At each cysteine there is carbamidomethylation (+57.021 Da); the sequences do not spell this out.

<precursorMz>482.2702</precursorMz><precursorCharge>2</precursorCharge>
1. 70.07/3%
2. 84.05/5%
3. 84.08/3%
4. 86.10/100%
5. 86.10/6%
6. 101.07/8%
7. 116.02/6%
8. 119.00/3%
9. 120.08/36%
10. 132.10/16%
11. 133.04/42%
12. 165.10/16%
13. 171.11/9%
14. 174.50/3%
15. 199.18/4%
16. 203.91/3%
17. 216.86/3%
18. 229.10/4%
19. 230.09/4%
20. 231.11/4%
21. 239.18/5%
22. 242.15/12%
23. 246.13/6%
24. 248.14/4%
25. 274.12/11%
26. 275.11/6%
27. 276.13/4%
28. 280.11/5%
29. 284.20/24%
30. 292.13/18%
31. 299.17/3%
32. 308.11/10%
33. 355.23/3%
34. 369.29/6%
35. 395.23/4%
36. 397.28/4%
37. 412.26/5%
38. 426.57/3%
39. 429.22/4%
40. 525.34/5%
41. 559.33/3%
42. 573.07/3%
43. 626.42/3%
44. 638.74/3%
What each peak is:
132.10  y1
292.13  y2
171.11  b2
284.20  b3
397.28  b4
525.34  b5
274.12  y2-H2O
369.29  a4
242.15  internal-IQ
248.14  internal-QF-CO
276.13  internal-QF
280.11  internal-FC-CO
308.11  internal-FC
412.26  internal-GLIQ
84.05  immonium Q-NH3
86.10  immonium L/I
101.07  immonium Q
120.08  immonium F
133.04  immonium C(cam)
Likeliest peptide: IGLIQFCL (high)
Molecular formula: C45H74N10O11S
Calculated mass: 962.5259 Da
Error: -0.1 ppm
Matched intensity: 75%
Bonds covered: 6 of 7
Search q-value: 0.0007
Protein match: T-complex protein 1 subunit delta (Cct4, P80315)
Location: 246-253
Taxon: Mus musculus

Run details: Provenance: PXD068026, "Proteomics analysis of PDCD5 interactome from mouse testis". The sample under study is from Mus musculus. Conditions of this sample: material: testis; genotype: wild type; extract: PDCD5 immunoprecipitate. The proteins were cleaved with trypsin. Instrument used: Q Exactive Plus. Note that fragments of known charge are reported as if singly charged.